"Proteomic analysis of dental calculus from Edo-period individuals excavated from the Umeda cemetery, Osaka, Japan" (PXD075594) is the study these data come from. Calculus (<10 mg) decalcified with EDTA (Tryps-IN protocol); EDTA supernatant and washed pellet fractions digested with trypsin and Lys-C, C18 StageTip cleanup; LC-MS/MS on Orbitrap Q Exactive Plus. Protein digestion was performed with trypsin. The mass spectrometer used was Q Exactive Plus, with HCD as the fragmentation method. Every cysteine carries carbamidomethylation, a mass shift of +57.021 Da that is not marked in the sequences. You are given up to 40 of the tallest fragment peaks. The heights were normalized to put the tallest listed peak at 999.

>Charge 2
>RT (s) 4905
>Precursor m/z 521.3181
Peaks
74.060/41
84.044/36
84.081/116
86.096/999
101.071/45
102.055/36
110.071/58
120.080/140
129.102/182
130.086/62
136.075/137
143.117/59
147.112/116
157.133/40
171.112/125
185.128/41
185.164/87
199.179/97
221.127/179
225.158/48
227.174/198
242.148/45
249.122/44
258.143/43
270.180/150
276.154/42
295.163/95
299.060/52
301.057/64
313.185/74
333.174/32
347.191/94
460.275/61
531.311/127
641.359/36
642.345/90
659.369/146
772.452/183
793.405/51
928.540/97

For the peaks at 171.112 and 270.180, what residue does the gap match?
The gap amounts to 99.068; the matching residue is valine (V) at residue mass 99.068.

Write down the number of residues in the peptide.
Residue count: 10.

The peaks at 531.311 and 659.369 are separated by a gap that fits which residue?
The spacing of 128.058 matches glutamine (Q), whose residue mass is 128.059.

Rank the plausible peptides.
LGVIQALAQ(deam)K
P(correct): 99%

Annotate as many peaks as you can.
84.044: imm(Q-NH3); 84.081: imm(K-NH3); 86.096: imm(L/I); 101.071: imm(Q); 129.102: y1-H2O; 130.086: y1-NH3; 143.117: a2; 147.112: y1; 157.133: int AL-CO; 171.112: b2; 185.128: int AL; 242.148: int IQ; 258.143: y2-H2O; 270.180: b3; 276.154: y2; 313.185: int IQA; 347.191: y3; 460.275: y4; 531.311: y5; 642.345: y6-NH3; 659.369: y6; 772.452: y7; 928.540: y9

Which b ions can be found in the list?
b2 and b3.

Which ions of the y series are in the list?
y1, y2, y3, y4, y5, y6, y7 and y9.

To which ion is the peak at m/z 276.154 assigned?
m/z 276.154 is due to y2, that is, the last 2 residues (QK), charge 1+.